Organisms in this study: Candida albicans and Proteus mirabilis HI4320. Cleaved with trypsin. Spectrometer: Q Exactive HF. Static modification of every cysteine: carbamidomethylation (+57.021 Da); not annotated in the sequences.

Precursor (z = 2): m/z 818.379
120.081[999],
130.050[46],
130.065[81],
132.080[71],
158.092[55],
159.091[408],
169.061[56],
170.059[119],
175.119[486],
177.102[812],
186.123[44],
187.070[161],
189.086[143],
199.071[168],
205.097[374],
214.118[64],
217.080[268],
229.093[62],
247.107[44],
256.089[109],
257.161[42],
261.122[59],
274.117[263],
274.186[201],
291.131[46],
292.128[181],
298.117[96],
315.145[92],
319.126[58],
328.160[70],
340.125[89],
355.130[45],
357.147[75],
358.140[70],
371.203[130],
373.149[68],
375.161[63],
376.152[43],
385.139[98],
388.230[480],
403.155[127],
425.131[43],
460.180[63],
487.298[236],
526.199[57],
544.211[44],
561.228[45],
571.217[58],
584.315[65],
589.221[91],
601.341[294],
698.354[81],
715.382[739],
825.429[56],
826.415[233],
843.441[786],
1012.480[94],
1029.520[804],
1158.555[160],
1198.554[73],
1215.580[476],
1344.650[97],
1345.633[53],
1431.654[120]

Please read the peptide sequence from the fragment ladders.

Since the precursor at m/z 818.379 has charge 2+, its neutral mass is 1634.743 Da.

We read the y series from the C-terminus, starting from water plus a proton (19.018):
y1 175.119: +156.101 = R
y2 274.186: +99.067 = V
y3 388.230: +114.044 = N
y4 487.298: +99.068 = V
y5 601.341: +114.043 = N
y6 715.382: +114.041 = N
y7 843.441: +128.059 = Q
y8 1029.520: +186.079 = W
y9 1158.555: +129.035 = E
y10 1215.580: +57.025 = G
y12 1431.654: +216.074 = a mass that would fit D + T, or E + S
Remainder from the last y ion to MH+: 204.10 = a mass that would fit F + G

The b ions, taken from the N-terminus, build up from a proton (1.007):
b2 205.097: +204.090 = a mass that would fit F + G
b3 292.128: +87.031 = S

Between the cleavages of b 292.128 and y 1215.580, by the precursor mass: 129.05 = E

From these steps alone: (204.090 Da)SEGEWQNNVNVR.

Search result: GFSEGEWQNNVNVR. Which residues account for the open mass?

- GF: calculated 204.090, observed 204.090
Its calculated mass is 1634.744 Da, and the precursor gives 1634.743.

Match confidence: 0.99
Fragment matches: {"175.119": "y1", "274.186": "y2", "388.230": "y3", "487.298": "y4", "601.341": "y5", "715.382": "y6", "843.441": "y7", "1029.520": "y8", "1158.555": "y9", "1215.580": "y10", "1431.654": "y12", "205.097": "b2", "292.128": "b3", "158.092": "y1-NH3", "257.161": "y2-NH3", "371.203": "y3-NH3", "584.315": "y5-NH3", "698.354": "y6-NH3", "826.415": "y7-NH3", "1198.554": "y10-NH3", "274.117": "b3-H2O", "460.180": "b5-H2O", "589.221": "b6-H2O", "177.102": "a2", "169.061": "int(EG-H2O)", "186.123": "int(NV-CO)", "187.070": "int(EG)", "189.086": "int(SE-CO)", "199.071": "int(SE-H2O)", "214.118": "int(NV)", "217.080": "int(SE)", "229.093": "int(NN)", "315.145": "int(WQ)", "328.160": "int(NNV)", "373.149": "int(GEW)", "120.081": "imm. F", "159.091": "imm. W"}